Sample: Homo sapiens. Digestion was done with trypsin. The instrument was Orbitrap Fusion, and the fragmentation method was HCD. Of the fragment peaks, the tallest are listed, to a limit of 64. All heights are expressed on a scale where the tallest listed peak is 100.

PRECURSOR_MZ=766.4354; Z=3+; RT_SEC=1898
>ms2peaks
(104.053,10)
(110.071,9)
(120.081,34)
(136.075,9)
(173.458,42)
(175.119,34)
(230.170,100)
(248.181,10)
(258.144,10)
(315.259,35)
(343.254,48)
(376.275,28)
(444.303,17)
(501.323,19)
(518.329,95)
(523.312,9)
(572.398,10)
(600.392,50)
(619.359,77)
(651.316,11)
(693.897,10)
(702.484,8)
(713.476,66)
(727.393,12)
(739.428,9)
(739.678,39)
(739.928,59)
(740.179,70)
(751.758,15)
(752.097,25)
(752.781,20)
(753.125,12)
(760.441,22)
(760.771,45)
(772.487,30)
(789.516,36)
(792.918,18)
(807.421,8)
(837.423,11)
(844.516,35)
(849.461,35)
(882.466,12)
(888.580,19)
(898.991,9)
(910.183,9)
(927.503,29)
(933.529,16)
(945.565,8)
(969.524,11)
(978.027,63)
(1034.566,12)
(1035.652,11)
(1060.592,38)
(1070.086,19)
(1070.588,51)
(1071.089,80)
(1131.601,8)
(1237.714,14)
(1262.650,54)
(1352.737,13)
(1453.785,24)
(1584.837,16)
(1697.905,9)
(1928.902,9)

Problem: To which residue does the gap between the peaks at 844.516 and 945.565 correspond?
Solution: Here the gap is 101.049, a match for threonine (T) with its residue mass of 101.048.

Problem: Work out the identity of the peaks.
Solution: y_1 +R (175.12), y_4 +AVK[TMT6plex] (702.48), y_5 +S (789.52), y_6 +V (888.58), y_7 +F (1035.65), y_7^2+ (518.33), y_9 +SD (1237.71), y_9^2+ (619.36), y_10 +D (1352.74), y_11 +T (1453.79), y_11^2+ (727.39), y_12 +M (1584.84), y_12^2+ (792.92), y_13 +L (1697.91), y_13^2+ (849.46), y_14^2+ +V (898.99), y_15^2+ +G (927.50), y_16^2+ +T (978.03), b_1 +[TMT6plex]-I (343.25), b_2 +T (444.30), b_3 +G (501.32), b_4 +V (600.39), b_5 +L (713.48), b_6 +M (844.52), b_7 +T (945.57), b_8 +D (1060.59), b_10 +SD (1262.65), y_5-NH3 (772.49), a_1 (315.26), a_4 (572.40), internal-TGV (258.14), imm(M) (104.05), imm(F) (120.08), whole tag (230.17)

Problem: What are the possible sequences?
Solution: [TMT6plex]-ITGVLMTDSDFVSAVK[TMT6plex]R
Estimated confidence: 0.99

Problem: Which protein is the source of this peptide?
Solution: A-kinase anchor protein 4 (AKAP4, Q5JQC9), residues 393 to 409.

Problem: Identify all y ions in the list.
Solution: y1, y4, y5, y6, y7, y9, y10, y11, y12, y13, y14, y15 and y16.

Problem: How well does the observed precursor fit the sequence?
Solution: Theory gives m/z 766.4362; the error is then -1.0 ppm.